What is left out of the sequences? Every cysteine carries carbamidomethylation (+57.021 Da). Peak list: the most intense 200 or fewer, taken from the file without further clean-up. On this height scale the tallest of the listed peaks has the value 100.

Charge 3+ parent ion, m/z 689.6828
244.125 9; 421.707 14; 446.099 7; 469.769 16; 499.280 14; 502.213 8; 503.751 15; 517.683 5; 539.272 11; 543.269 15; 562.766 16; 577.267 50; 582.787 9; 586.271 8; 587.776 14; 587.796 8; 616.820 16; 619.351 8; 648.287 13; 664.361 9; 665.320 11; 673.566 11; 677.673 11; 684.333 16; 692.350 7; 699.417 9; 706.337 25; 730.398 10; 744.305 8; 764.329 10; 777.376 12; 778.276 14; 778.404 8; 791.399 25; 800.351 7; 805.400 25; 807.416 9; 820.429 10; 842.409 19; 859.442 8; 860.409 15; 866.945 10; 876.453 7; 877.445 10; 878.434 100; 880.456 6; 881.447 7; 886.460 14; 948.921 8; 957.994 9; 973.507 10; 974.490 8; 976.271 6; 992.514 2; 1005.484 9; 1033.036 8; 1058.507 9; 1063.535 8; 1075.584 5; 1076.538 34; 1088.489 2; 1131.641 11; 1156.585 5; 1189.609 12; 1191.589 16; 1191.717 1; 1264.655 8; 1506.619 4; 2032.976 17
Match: ADKDLYVAEALSTLESWR
ID confidence: 0.99
Modified residues: none
Calculated monoisotopic mass: 2066.0320 Da
Explained intensity: 41%
Backbone bonds with an ion: 9 of 17
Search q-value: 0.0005
Source protein: Outer dense fiber protein 2 (Odf2, A3KGV1)
Protein positions: 428-445
Protein's organism: Mus musculus
Neutral mass: 2066.027 Da
Assigned peaks: b5 (543.269); y4 (577.267); y10-NH3++ (587.796); b6 (706.337); y6 (791.399); b7 (805.400); y7-H2O (860.409); b8 (876.453); y7 (878.434); y8-H2O (973.507); y8-NH3 (974.490); b9 (1005.484); b10-H2O (1058.507); b10 (1076.538); b11 (1189.609); y10 (1191.589)

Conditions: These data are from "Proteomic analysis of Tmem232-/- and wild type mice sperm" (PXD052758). Source organism: Mus musculus. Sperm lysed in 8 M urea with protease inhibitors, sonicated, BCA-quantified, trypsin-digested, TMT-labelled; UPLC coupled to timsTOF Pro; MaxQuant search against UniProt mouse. Sample details: material: sperm from caudal epididymis; time: 8 weeks old; multiplexed genotypes: Tmem232 knockout and wild type. Protein cleavage by trypsin. Instrument used: timsTOF Pro. Fragment peaks have been charge-reduced to 1+ wherever their charge could be determined.